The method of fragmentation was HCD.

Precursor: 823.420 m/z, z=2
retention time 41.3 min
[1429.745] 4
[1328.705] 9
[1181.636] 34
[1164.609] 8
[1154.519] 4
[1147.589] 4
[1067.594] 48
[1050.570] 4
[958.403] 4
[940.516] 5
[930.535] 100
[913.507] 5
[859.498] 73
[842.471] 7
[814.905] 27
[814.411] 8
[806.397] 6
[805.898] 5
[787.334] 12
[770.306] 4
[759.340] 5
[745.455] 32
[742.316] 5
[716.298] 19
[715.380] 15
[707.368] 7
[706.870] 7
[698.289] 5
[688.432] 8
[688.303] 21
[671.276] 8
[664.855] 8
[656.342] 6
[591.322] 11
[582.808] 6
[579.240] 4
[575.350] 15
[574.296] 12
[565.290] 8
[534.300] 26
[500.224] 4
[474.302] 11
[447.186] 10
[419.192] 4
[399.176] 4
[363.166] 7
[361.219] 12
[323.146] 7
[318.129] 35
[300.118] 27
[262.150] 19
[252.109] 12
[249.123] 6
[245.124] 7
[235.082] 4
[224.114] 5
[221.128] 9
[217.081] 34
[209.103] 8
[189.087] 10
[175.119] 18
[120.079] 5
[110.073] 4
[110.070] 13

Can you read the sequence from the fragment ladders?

The 2+ precursor at m/z 823.420 corresponds to a neutral mass of 1644.825 Da.

y series (read from the C-terminus; start 19.018, water plus a proton):
y1 175.119: +156.101 = R
y2 262.150: +87.031 = S
y3 361.219: +99.069 = V
y4 474.302: +113.083 = L/I
y5 575.350: +101.048 = T
y6 688.432: +113.082 = L/I
y7 745.455: +57.023 = G
y8 859.498: +114.043 = N
y9 930.535: +71.037 = A
y10 1067.594: +137.059 = H
y11 1181.636: +114.042 = N
y12 1328.705: +147.069 = F
y13 1429.745: +101.040 = T
Step from the final y ion to the whole peptide (MH+): 216.09 = perhaps D + T, or E + S (order unknown)

The b series is read from the N-terminus and starts from a proton (1.007):
b2 217.081: +216.074 = perhaps D + T, or E + S (order unknown)
b3 318.129: +101.048 = T
b5 579.240: +261.111 = perhaps F + N (order unknown)
b6 716.298: +137.058 = H
b7 787.334: +71.036 = A
b9 958.403: +171.069 = perhaps G + N (order unknown)

These steps get as far as [216.074]TFNHANGLTLVSR, leaving the gaps open. Read L as L or I.

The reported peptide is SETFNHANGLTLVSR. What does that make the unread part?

The gap of 216.074 is SE, calculated 216.075.
Calculated mass 1644.822 Da; observed 1644.825 Da.

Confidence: 0.99
Matched peaks:
110.070 → immonium H
120.079 → immonium F
175.119 → y1
189.087 → a2
209.103 → internal HA
217.081 → b2
221.128 → internal TF-CO
224.114 → internal NH-CO
245.124 → y2-NH3
249.123 → internal TF
252.109 → internal NH
262.150 → y2
300.118 → b3-H2O
318.129 → b3
323.146 → internal NHA
361.219 → y3
363.166 → internal TFN
399.176 → internal FNH
447.186 → b4-H2O
474.302 → y4
500.224 → internal TFNH
534.300 → y10(2+)
575.350 → y5
579.240 → b5
582.808 → y11-NH3(2+)
591.322 → y11(2+)
656.342 → y12-NH3(2+)
664.855 → y12(2+)
688.303 → a6
688.432 → y6
698.289 → b6-H2O
706.870 → y13-NH3(2+)
707.368 → y13-NH3(2+) iso1
715.380 → y13(2+)
716.298 → b6
745.455 → y7
759.340 → a7
770.306 → b7-NH3
787.334 → b7
814.411 → precursor-H2O(2+)
814.905 → precursor-NH3(2+)
842.471 → y8-NH3
859.498 → y8
913.507 → y9-NH3
930.535 → y9
958.403 → b9
1050.570 → y10-NH3
1067.594 → y10
1154.519 → b11-H2O
1164.609 → y11-NH3
1181.636 → y11
1328.705 → y12
1429.745 → y13